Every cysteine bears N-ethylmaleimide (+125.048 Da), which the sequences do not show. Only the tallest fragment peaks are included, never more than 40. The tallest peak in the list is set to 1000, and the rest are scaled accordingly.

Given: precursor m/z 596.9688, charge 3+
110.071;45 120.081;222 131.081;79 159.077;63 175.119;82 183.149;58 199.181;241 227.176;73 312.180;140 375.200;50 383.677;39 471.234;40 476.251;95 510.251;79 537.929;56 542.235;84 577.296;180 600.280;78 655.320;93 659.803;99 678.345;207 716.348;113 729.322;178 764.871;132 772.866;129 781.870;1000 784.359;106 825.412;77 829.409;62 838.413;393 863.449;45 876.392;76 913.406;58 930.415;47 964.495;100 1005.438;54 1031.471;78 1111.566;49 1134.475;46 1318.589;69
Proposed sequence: ILMERGYTFTTTAER [very strong, 99%]
Monoisotopic mass: 1787.8876 Da | Bond coverage: 10 of 14 | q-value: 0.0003 | Neutral mass: 1787.885 Da | Residues whose order the peaks leave open: E4-Y7, A13-E14
Identified fragments: y13^2 781.870, y14^2 838.413, a2 199.181, imm F 120.081, y6 678.345, y5 577.296, y13-H2O^2 772.866, y12^2 716.348, b8 964.495, y4 476.251, y1 175.119, y7 825.412, b2 227.176, y14-H2O^2 829.409, y3 375.200, b9 1111.566, b7 863.449
Likely also present: HGYIEEFEEIDDHR, charge 3, m/z 596.93; its peaks: y2 312.180, b4 471.234, y4 542.235, b5 600.280, y5 655.320, b6 729.322, y6 784.359, b7 876.392, y7 913.406, b8 1005.438, b9 1134.475

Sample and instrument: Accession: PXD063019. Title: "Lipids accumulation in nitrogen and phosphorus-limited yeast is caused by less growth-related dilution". Species in the dataset: Yarrowia lipolytica and Rhodotorula toruloides. Experimental condition: strain: IFO0880; material: cells; method: label-free data-dependent acquisition, Orbitrap Fusion Lumos. For digestion, trypsin was used. Precursors were fragmented using HCD.